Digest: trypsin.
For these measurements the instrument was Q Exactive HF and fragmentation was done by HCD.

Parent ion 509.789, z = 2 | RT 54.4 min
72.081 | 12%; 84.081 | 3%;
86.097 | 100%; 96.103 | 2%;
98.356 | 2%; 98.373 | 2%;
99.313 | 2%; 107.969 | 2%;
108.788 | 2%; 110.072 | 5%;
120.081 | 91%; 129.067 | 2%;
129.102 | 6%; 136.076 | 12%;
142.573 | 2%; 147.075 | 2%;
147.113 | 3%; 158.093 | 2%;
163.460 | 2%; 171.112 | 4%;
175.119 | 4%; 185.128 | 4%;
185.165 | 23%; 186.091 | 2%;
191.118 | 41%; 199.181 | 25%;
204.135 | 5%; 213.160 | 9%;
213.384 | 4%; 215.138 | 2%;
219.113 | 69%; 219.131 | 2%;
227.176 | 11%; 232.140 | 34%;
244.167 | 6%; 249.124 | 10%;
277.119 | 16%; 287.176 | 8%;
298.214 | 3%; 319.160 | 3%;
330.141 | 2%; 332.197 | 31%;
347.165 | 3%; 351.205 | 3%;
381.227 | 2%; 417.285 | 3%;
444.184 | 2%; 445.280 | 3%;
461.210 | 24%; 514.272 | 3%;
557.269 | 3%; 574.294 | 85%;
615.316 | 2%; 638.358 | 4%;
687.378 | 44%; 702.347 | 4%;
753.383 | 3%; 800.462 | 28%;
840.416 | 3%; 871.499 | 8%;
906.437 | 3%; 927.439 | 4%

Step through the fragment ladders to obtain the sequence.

The neutral mass is 1017.563 Da for the 2+ precursor at m/z 509.789.

y-ion series, C-terminus onward, starting at 19.018 (water plus a proton):
y1 175.119: +156.101 = R
y2 232.140: +57.021 = G
y3 347.165: +115.025 = D
y4 461.210: +114.045 = N
y5 574.294: +113.084 = L/I
y6 687.378: +113.084 = L/I
y7 800.462: +113.084 = L/I
y8 871.499: +71.037 = A
End of the y ladder to MH+: 147.07 = F

b fragments, read from the N-terminus, starting with one proton (1.007):
b2 219.113: +218.106 = maybe A + F; order not shown
b3 332.197: +113.084 = L/I
b4 445.280: +113.083 = L/I

This spectrum was matched to FALILNDGR, which has a computed mass of 1017.561 Da. The steps do not tell L from I, so the letters chosen there are not shown by the ladders.

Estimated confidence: confident
Interpreted peaks:
86.097	L/I immonium
120.081	F immonium
574.294	y5
219.113	b2
687.378	y6
191.118	a2
232.140	y2
332.197	b3
800.462	y7
199.181	internal-LI-CO
461.210	y4
227.176	internal-LI
871.499	y8
185.128	internal-AL
175.119	y1
417.285	a4
557.269	y5-NH3
445.280	b4
298.214	internal-ALI
347.165	y3
444.184	y4-NH3
330.141	y3-NH3
158.093	y1-NH3
Probably co-isolated: LVFEISSDGSIHPK, charge 3, m/z 510.27; its peaks: y1 147.113, b2 213.160, y2 244.167, y3 381.227, y6 638.358, y7 753.383, y8 840.416